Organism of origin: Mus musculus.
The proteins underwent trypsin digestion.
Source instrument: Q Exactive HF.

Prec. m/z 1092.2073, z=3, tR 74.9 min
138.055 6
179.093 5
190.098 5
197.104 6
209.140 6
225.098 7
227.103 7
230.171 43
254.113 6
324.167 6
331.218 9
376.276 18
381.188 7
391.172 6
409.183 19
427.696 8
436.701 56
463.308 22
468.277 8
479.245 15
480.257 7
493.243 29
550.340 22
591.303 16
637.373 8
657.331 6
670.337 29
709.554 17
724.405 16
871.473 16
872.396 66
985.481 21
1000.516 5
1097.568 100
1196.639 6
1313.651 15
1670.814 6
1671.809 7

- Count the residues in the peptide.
  Length: 26 residues.

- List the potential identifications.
  [+229.1629]-THSDSDILTNIEDPSSHVPEFSSSSK[+229.1629]
Match confidence: 99%
Other candidates: none in contention

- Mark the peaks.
  y8: 1097.568
b6: 872.396
b6²⁺: 436.701
tag ion: 230.171
b7²⁺: 493.243
b4: 670.337
y3: 550.340
y2: 463.308
b7: 985.481
PSSH internal: 409.183
y1: 376.276
b9-H2O²⁺: 591.303
y5: 724.405
y6: 871.473
b10: 1313.651
b1: 331.218
b2: 468.277
b6-H2O²⁺: 427.696
y4: 637.373
b13 M+1: 1671.809
HS internal: 225.098
PE internal: 227.103
b10²⁺: 657.331
b13: 1670.814
SHV internal: 324.167
y9: 1196.639
HS-CO internal: 197.104
y7: 1000.516

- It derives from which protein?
  Fibrinogen alpha chain (Fga, E9PV24), residues 486 to 511; it is shared, with other genes numbering 1.

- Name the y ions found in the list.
  y1, y2, y3, y4, y5, y6, y7, y8 and y9.